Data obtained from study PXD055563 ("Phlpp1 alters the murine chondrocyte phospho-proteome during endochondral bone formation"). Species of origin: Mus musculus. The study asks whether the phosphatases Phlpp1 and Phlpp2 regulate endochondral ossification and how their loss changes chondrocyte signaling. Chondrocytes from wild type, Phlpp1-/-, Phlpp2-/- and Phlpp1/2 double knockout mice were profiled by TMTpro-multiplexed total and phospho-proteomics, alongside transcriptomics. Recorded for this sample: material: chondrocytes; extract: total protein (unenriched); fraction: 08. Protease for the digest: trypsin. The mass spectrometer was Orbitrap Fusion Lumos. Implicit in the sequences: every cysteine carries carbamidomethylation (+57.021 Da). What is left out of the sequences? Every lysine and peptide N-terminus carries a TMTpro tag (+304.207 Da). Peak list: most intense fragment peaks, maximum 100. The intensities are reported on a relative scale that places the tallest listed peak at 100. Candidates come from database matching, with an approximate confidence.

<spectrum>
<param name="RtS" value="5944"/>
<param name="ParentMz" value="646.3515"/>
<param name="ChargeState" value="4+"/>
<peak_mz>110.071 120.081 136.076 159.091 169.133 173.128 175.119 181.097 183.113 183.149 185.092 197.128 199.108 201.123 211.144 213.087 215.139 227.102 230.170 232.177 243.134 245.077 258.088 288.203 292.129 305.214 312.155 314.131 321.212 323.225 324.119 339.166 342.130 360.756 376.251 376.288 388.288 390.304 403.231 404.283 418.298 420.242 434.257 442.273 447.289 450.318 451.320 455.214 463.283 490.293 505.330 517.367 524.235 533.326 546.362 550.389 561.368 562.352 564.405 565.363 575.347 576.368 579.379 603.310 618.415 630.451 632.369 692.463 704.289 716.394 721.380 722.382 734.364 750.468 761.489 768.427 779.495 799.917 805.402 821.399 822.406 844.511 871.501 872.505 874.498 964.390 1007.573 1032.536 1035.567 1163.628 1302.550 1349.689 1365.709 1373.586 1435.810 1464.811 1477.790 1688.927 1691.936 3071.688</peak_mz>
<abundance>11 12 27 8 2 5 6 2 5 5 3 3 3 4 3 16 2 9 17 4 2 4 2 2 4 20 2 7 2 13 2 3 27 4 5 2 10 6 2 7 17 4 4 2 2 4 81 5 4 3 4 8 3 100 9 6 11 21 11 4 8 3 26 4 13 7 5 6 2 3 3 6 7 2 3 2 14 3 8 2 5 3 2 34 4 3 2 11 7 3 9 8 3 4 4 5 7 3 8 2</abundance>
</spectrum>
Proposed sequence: IDLPEYQGEPDEISIQK (almost certain, 99%)
Mods: only the fixed ones | Molecular formula: C103[13C]14H186N22[15N]4O38 | Calculated mass: 2581.3772 Da | Backbone bonds with an ion: 10 of 16 | Precursor neutral mass: 2581.377 Da | Order not shown by the fragments: L3-E5, G8-E9, P10-I13
Peaks accounted for: imm Y = 136.08 | internal IS-CO = 173.13 | internal IS-H2O = 183.11 | internal LP-CO = 183.15 | internal PD-CO = 185.09 | internal PE-CO = 199.11 | internal IS = 201.12 | internal LP = 211.14 | internal PD = 213.09 | internal EI-CO = 215.14 | internal PE = 227.10 | internal EI = 243.13 | internal DE = 245.08 | internal YQ = 292.13 | tag ion = 305.21 | internal EPD-H2O = 324.12 | internal EPD = 342.13 | a1 = 390.30 | b1 = 418.30 | y1 = 451.32 | internal DLPE = 455.21 | a2 = 505.33 | b2 = 533.33 | y2-H2O = 561.37 | y2-NH3 = 562.35 | y2 = 579.38 | a3 = 618.42 | y3 = 692.46 | internal PEYQGE = 704.29 | y4-H2O = 761.49 | y4 = 779.50 | a5 = 844.51 | b5 = 872.51 | a6 = 1007.57 | b6 = 1035.57 | b7 = 1163.63 | b9 = 1349.69